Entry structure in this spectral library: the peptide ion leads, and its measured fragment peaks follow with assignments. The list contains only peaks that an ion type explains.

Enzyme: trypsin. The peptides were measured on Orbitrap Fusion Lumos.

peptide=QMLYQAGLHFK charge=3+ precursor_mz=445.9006
(101.071,22) = a1,
(110.071,31) = H immonium,
(120.080,5) = F immonium,
(129.065,7) = int. AG,
(129.102,11) = y1-H2O,
(130.085,7) = y1-NH3,
(136.075,100) = Y immonium,
(143.117,3) = int. GL-CO,
(147.113,16) = y1,
(171.112,3) = int. GL,
(217.136,6) = int. ML-CO,
(232.111,8) = a2,
(242.095,26) = b2-H2O,
(243.078,6) = b2-NH3,
(245.131,4) = int. ML,
(257.139,8) = int. HF-CO,
(260.105,7) = b2,
(285.134,19) = int. HF,
(292.127,15) = int. YQ,
(294.180,26) = y2,
(301.177,5) = y5²⁺,
(308.172,21) = int. GLH,
(336.694,6) = y6²⁺,
(355.178,41) = b3-H2O,
(373.189,14) = b3,
(379.207,18) = int. AGLH,
(431.239,36) = y3,
(455.241,10) = int. GLHF,
(518.242,25) = b4-H2O,
(544.319,6) = y4,
(601.345,43) = y5,
(646.300,10) = b5-H2O,
(672.381,78) = y6,
(783.415,65) = y7-NH3,
(800.441,15) = y7,
(963.504,14) = y8
Probability: 99%

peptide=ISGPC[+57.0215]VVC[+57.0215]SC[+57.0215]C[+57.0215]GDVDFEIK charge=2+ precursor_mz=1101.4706
(129.102,15) = y1-H2O,
(133.043,25) = C(cam) immonium,
(147.112,25) = y1,
(260.195,47) = y2,
(315.112,61) = int. GPC[+57.0215],
(371.224,30) = y3-H2O,
(392.143,12) = int. DFE,
(402.146,22) = int. SGPC[+57.0215],
(414.180,25) = int. GPC[+57.0215]V,
(456.228,12) = int. PC[+57.0215]VV,
(493.118,18) = int. C[+57.0215]C[+57.0215]GD,
(515.228,15) = b5,
(536.308,65) = y4,
(586.301,21) = a6,
(614.293,16) = b6,
(651.336,49) = y5,
(713.355,11) = b7,
(750.405,44) = y6,
(922.456,28) = y8,
(1082.477,14) = y9,
(1242.518,25) = y10,
(1329.538,39) = y11,
(1489.566,100) = y12,
(1588.630,43) = y13
Probability: 99%

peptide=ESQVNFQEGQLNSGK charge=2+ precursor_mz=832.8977
(101.071,67) = Q immonium,
(129.102,17) = y1-H2O,
(147.113,22) = y1,
(198.087,9) = int. SQ-H2O,
(199.071,16) = b2-H2O,
(200.139,9) = int. QV-CO,
(204.134,17) = y2,
(216.097,20) = int. SQ,
(228.133,8) = int. QV,
(291.166,40) = y3,
(297.119,9) = int. QEG-H2O,
(315.129,10) = int. QEG,
(327.129,100) = b3-H2O,
(345.140,41) = b3,
(388.183,16) = y4-NH3,
(405.210,55) = y4,
(518.294,44) = y5,
(629.326,8) = y6-NH3,
(646.352,9) = y6,
(686.347,8) = y7-NH3,
(703.373,59) = y7,
(814.405,9) = y8-H2O,
(943.446,44) = y9-NH3,
(960.474,31) = y9,
(1107.541,47) = y10,
(1221.584,59) = y11,
(1320.647,8) = y12
Probability: 99%

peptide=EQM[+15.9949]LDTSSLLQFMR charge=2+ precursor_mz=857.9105
(102.054,5) = a1,
(120.081,12) = F immonium,
(175.119,18) = y1,
(217.082,2) = int. DT,
(233.132,14) = int. M[+15.9949]L-CO,
(240.097,33) = b2-H2O,
(241.081,5) = b2-NH3,
(258.107,18) = b2,
(261.126,11) = int. M[+15.9949]L,
(289.131,5) = y2-NH3,
(306.158,13) = y2,
(341.144,5) = b3-CH4SO,
(376.151,8) = int. M[+15.9949]LD,
(387.132,93) = b3-H2O,
(405.143,11) = b3,
(436.203,3) = y3-NH3,
(453.227,30) = y3,
(477.198,3) = int. M[+15.9949]LDT,
(500.216,4) = b4-H2O,
(564.258,4) = y4-NH3,
(581.285,31) = y4,
(615.244,5) = b5-H2O,
(694.369,31) = y5,
(716.292,10) = b6-H2O,
(807.453,21) = y6,
(894.482,43) = y7,
(981.517,58) = y8,
(1065.531,3) = y9-NH3,
(1082.562,93) = y9,
(1179.582,14) = y10-H2O,
(1197.591,100) = y10,
(1292.655,5) = y11-H2O,
(1293.643,3) = y11-NH3,
(1310.676,49) = y11,
(1393.702,12) = y12-CH4SO,
(1457.710,5) = y12
Probability: 99%

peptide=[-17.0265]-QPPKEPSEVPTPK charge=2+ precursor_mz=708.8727
(129.102,19) = y1-H2O,
(147.112,8) = y1,
(171.113,3) = int. PT-CO,
(181.097,18) = a2,
(199.109,4) = int. PT,
(209.092,25) = b2,
(226.155,66) = y2-H2O,
(244.165,68) = y2,
(306.147,4) = b3,
(314.134,4) = int. EPS,
(337.187,8) = int. PKE-H2O,
(345.216,5) = y3,
(355.196,26) = int. PKE,
(413.200,12) = int. PSEV,
(424.254,28) = y4-H2O,
(442.265,28) = y4,
(535.287,12) = a5,
(541.337,8) = y5,
(545.271,29) = b5-H2O,
(563.282,60) = b5,
(604.824,5) = y11²⁺,
(739.398,3) = y7-H2O,
(757.405,3) = y7,
(836.452,6) = y8-H2O,
(854.460,100) = y8,
(876.410,12) = b8,
(965.488,11) = y9-H2O,
(975.474,9) = b9,
(976.482,11) = b9 M+1,
(983.508,20) = y9,
(1155.563,3) = b11-H2O,
(1156.537,3) = b11-NH3,
(1173.561,4) = b11,
(1208.645,12) = y11,
(1416.737,53) = precursor
Probability: 99%